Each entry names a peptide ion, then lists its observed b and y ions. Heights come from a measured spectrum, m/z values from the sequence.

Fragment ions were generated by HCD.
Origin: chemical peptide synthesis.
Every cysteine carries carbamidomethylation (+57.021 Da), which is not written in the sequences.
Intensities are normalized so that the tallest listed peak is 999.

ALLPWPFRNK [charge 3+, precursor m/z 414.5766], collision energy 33
147.113 20 y1
185.128 180 b2
298.213 10 b3
331.193 70 y5++
417.257 20 y3
424.232 40 y6++
472.759 70 y7++
529.301 10 y8++
564.325 40 y4
661.378 999 y5
847.457 140 y6
944.510 50 y7

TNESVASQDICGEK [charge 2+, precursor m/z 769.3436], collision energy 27
147.113 40 y1
216.098 280 b2
333.177 70 y3
345.140 210 b3
432.173 110 b4
493.208 170 y4
531.241 60 b5
602.278 40 b6
606.292 80 y5
661.798 10 y12++
689.310 10 b7
721.319 120 y6
849.377 120 y7
932.396 20 b9
936.409 509 y8
1007.446 999 y9
1106.515 250 y10
1193.547 340 y11
1322.589 180 y12

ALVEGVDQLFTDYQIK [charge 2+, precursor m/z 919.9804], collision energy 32
147.113 160 y1
185.128 999 b2
260.197 190 y2
284.197 450 b3
388.255 170 y3
413.239 110 b4
470.261 250 b5
514.277 10 y8++
551.319 519 y4
569.329 110 b6
666.346 280 y5
684.356 40 b7
685.354 20 y11++
767.393 529 y6
778.386 10 y13++
812.415 60 b8
827.920 10 y14++
914.462 829 y7
925.499 60 b9
1027.546 400 y8
1155.604 200 y9
1270.631 659 y10
1369.700 110 y11
1426.721 440 y12
1555.764 220 y13
1654.832 50 y14

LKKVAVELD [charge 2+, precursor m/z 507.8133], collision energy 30
134.045 410 y1
242.186 210 b2
247.129 829 y2
320.231 60 b6++
370.281 80 b3
376.171 110 y3
384.753 350 b7++
441.295 519 b8++
451.271 110 y8++
469.350 170 b4
475.240 90 y4
540.387 170 b5
546.277 30 y5
639.455 350 b6
645.345 30 y6
768.498 999 b7
773.440 390 y7
881.582 100 b8
901.535 100 y8

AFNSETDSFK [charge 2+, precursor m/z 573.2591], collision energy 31
147.113 70 y1
219.113 370 b2
294.181 50 y2
333.156 40 b3
381.213 180 y3
420.188 20 b4
496.240 100 y4
537.741 20 y9++
597.288 320 y5
726.330 210 y6
813.362 579 y7
927.405 999 y8
1074.474 30 y9

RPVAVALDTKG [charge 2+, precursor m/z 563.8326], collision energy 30
204.134 240 y2
305.182 430 y3
354.232 20 b7++
411.745 40 b8++
420.209 40 y4
462.269 30 b9++
523.335 100 b5
526.317 20 b10++
594.372 170 b6
707.456 190 b7
822.483 999 b8
923.531 539 b9
970.557 30 y10